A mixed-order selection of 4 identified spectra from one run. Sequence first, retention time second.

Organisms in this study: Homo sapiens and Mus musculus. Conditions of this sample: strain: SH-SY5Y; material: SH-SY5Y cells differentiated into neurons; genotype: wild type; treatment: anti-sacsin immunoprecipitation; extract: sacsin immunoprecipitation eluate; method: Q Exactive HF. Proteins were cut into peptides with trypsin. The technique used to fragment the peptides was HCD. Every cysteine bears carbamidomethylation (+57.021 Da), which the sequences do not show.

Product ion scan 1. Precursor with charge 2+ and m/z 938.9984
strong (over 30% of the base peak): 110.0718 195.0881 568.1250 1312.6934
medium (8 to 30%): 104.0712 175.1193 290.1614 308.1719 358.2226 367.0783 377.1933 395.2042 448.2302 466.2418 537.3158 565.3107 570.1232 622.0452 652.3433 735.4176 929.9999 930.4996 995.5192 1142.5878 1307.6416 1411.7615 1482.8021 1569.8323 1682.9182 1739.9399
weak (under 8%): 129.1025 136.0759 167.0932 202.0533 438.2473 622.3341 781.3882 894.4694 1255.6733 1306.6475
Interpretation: HGLSAVGIFTLEYSVQR
Match probability: 0.99
Peak assignments: immonium H (110.0718); immonium Y (136.0759); a(2) (167.0932); y(1) (175.1193); b(2) (195.0881); b(3)-H2O (290.1614); b(3) (308.1719); b(4)-H2O (377.1933); b(4) (395.2042); a(5) (438.2473); b(5)-H2O (448.2302); b(5) (466.2418); a(6) (537.3158); b(6) (565.3107); b(7) (622.3341); y(5) (652.3433); b(8) (735.4176); y(6) (781.3882); y(7) (894.4694); precursor-H2O(2+) (929.9999); precursor-H2O(2+) isotope (930.4996); y(8) (995.5192); y(9) (1142.5878); y(10) (1255.6733); y(11) (1312.6934); y(12) (1411.7615); y(13) (1482.8021); y(14) (1569.8323); y(15) (1682.9182); y(16) (1739.9399)
RT (min): 22.5

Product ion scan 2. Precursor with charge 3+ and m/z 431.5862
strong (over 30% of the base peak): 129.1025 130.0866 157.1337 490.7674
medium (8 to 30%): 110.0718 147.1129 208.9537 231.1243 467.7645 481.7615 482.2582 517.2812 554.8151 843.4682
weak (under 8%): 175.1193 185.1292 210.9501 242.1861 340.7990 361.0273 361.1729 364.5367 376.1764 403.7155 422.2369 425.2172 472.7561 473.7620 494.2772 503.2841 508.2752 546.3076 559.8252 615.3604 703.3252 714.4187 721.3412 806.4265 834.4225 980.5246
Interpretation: ALKHERPNSIK
Match probability: 0.99
Peak assignments: immonium H (110.0718); y(1)-H2O (129.1025); y(1)-NH3 (130.0866); y(1) (147.1129); a(2) (157.1337); b(2) (185.1292); y(2)-H2O (242.1861); y(7)(2+) (422.2369); b(8)(2+) (473.7620); y(8)-H2O(2+) (481.7615); y(8)-NH3(2+) (482.2582); y(8)(2+) (490.7674); b(9)-H2O(2+) (508.2752); b(9)(2+) (517.2812); y(9)-NH3(2+) (546.3076); y(9)(2+) (554.8151); y(6) (714.4187); y(7) (843.4682); y(8) (980.5246)
RT (min): 8.8

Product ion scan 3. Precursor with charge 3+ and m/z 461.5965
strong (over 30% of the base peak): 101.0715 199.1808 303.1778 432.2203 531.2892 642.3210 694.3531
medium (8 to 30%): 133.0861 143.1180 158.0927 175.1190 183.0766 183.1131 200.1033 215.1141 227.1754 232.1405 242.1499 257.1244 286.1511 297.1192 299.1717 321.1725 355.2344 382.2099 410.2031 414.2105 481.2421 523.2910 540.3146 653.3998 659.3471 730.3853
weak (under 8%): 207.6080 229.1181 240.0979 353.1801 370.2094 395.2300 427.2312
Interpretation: LLQQGLAQVEAGR
Match probability: 0.99
Peak assignments: immonium Q (101.0715); y(1)-NH3 (158.0927); y(1) (175.1190); a(2) (199.1808); int AQ (200.1033); y(4)-H2O(2+) (207.6080); y(2)-NH3 (215.1141); b(2) (227.1754); int VE (229.1181); y(2) (232.1405); int LQ (242.1499); int QQ (257.1244); y(3)-NH3 (286.1511); int QGL (299.1717); y(3) (303.1778); y(6)-H2O(2+) (321.1725); b(3) (355.2344); int LQQ (370.2094); y(4)-H2O (414.2105); int LQQG (427.2312); y(4) (432.2203); b(5)-NH3 (523.2910); y(5) (531.2892); b(5) (540.3146); y(6)-NH3 (642.3210); b(6) (653.3998); y(6) (659.3471); y(7) (730.3853)
RT (min): 17.3

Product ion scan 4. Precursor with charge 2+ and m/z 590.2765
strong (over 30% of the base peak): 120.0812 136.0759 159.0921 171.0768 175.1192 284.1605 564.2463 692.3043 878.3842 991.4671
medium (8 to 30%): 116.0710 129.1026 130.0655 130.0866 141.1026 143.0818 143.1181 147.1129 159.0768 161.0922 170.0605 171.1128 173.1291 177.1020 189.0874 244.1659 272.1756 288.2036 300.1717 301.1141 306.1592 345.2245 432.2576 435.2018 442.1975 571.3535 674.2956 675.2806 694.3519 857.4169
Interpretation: STLWQEEMR
Match probability: 0.99
Peak assignments: immonium W (159.0921); a(2) (161.0922); b(2)-H2O (171.0768); y(1) (175.1192); b(2) (189.0874); int LW-CO (272.1756); b(3)-H2O (284.1605); int LW (300.1717); y(2) (306.1592); y(3) (435.2018); y(4) (564.2463); y(5)-H2O (674.2956); y(5)-NH3 (675.2806); y(5) (692.3043); y(6) (878.3842); y(7) (991.4671)
RT (min): 18.3